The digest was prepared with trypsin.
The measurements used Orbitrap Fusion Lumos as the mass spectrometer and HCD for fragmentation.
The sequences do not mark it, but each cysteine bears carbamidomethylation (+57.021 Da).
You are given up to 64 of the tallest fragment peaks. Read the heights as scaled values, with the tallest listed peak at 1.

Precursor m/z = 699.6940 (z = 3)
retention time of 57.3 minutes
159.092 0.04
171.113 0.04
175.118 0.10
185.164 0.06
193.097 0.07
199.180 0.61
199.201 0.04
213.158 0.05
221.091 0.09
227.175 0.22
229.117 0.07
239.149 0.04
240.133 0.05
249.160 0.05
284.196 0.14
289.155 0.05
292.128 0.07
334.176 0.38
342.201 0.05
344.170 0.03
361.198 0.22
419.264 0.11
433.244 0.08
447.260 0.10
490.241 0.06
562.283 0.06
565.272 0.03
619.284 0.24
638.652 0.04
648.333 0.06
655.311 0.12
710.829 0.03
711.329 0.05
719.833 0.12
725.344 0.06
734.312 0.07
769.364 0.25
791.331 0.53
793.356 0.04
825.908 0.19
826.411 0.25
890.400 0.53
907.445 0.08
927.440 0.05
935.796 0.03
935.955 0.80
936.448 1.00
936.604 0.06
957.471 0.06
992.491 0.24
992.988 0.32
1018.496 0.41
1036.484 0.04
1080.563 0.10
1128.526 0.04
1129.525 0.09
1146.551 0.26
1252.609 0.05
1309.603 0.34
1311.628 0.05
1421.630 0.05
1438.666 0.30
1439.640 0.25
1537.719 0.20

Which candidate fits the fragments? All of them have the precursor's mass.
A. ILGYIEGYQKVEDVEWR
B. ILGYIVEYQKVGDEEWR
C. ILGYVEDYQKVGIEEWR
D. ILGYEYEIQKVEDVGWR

B
Matching the b and y ions to the spectrum gives 12 for A, 22 for B, 11 for C and 9 for D.

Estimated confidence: near certain
Interpreted peaks: 159.092 = immonium W, 171.113 = LG internal, 175.118 = y_1, 185.164 = IV-CO internal, 193.097 = GY-CO internal, 199.180 = a_2, 213.158 = IV internal, 221.091 = GY internal, 227.175 = b_2, 229.117 = VE internal, 284.196 = b_3, 292.128 = YQ internal, 334.176 = LGY internal, 342.201 = IVE internal, 344.170 = y_2-NH3, 361.198 = y_2, 419.264 = a_4, 433.244 = GYIV internal, 447.260 = b_4, 490.241 = y_3, 565.272 = y_9-NH3^2, 619.284 = y_4, 655.311 = y_10^2, 710.829 = y_11-H2O^2, 711.329 = y_11-H2O^2 isotope, 719.833 = y_11^2, 734.312 = y_5, 769.364 = y_12^2, 791.331 = y_6, 825.908 = y_13^2, 826.411 = y_13^2 isotope, 890.400 = y_7, 907.445 = y_14^2, 927.440 = y_15-NH3^2, 935.955 = y_15^2, 992.491 = y_16^2, 992.988 = y_16^2 isotope, 1018.496 = y_8, 1129.525 = y_9-NH3, 1146.551 = y_9, 1309.603 = y_10, 1421.630 = y_11-NH3, 1438.666 = y_11, 1537.719 = y_12